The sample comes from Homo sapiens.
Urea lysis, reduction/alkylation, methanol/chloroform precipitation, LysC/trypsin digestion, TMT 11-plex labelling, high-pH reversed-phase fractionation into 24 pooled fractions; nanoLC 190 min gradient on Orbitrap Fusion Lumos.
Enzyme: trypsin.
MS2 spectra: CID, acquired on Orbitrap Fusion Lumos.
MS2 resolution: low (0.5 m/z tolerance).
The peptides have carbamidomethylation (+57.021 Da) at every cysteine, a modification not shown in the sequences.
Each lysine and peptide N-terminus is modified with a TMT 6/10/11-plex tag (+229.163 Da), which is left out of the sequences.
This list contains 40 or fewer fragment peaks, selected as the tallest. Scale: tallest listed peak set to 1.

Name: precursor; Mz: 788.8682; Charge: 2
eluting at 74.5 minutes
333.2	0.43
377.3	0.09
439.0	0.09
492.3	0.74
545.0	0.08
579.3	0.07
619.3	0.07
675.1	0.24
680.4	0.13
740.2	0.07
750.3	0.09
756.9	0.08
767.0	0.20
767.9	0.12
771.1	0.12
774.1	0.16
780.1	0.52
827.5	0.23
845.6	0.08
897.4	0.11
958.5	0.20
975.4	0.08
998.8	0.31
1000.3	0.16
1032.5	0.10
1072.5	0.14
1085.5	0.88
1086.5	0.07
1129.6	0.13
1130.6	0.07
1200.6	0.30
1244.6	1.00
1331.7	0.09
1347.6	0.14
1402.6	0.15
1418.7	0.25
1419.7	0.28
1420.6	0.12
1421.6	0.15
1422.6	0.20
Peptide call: FDSTFMNGDSAR (prob. 99%)
Chemical formula: C64[13C]4H102N17[15N]O23S
Precursor mass error: +1.8 ppm
Backbone bonds with an ion: 11 of 11
Protein match: Zinc finger protein 592 (ZNF592, Q92610)
Observed mass: 1575.722 Da
Peaks accounted for: y3 +SAR (333.2); y6 +NGD (619.3); y7 +M (750.3); y8 +F (897.4); y10 +ST (1085.5); y11 +D (1200.6); b1 +F (377.3); b2 +D (492.3); b3 +S (579.3); b4 +T (680.4); b5 +F (827.5); b6 +M (958.5); b7 +N (1072.5); b8 +G (1129.6); b9 +D (1244.6); b10 +S (1331.7); b11 +A (1402.6); precursor-H2O++ (780.1); y10 isotope (1086.5); b8 isotope (1130.6)